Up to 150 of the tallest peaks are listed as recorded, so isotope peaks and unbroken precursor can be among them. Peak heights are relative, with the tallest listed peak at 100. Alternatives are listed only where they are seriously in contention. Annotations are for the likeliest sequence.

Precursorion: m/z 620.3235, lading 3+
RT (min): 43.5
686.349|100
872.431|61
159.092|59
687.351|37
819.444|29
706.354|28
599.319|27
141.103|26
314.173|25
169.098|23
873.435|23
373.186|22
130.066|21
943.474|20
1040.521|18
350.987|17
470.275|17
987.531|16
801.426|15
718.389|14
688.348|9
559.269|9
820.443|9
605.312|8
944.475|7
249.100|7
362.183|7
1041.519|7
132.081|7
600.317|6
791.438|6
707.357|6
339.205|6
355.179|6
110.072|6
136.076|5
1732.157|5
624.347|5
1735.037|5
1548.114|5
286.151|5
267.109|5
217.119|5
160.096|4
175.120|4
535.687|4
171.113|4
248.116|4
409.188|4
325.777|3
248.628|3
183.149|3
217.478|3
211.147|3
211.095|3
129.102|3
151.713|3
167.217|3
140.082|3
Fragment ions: 217.119: y2 +PT | 314.173: y3 +P | 470.275: y4 +R | 599.319: y5 +E | 686.349: y6 +S | 872.431: y7 +W | 943.474: y8 +A | 1040.521: y9 +P | 706.354: b6 | 819.444: b7 +L | 987.531: b9 +PA | 801.426: b7-H2O | 171.113: a2 | 141.103: internal PA-CO | 169.098: internal PA | 183.149: internal PL-CO | 211.147: internal PL | 249.100: internal HE-H2O | 267.109: internal HE | 286.151: internal ER | 339.205: internal PLQ | 355.179: internal PAW | 373.186: internal SER | 559.269: internal WSER | 605.312: internal PLQHE | 718.389: internal PLQHEL | 110.072: immonium H | 159.092: immonium W | 160.096: immonium W 13C | 600.317: y5 13C | 687.351: y6 13C | 688.348: y6 13C2 | 707.357: b6 13C | 820.443: b7 13C | 873.435: y7 13C | 944.475: y8 13C | 1041.519: y9 13C
Top candidate: TPLQHELPAWSERPPT [almost certain]
Molecular formula: C84H127N23O25
Theoretical neutral mass: 1857.9373 Da
Precursor mass error: +6.1 ppm
Matched intensity: 85%
From protein: 5'-nucleotidase domain-containing protein 3 (NT5DC3, Q86UY8)
Location: 521-536
Species: Homo sapiens
Measured neutral mass: 1857.949 Da

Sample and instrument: The biological source of the sample is Homo sapiens. For these spectra the fragmentation method was HCD.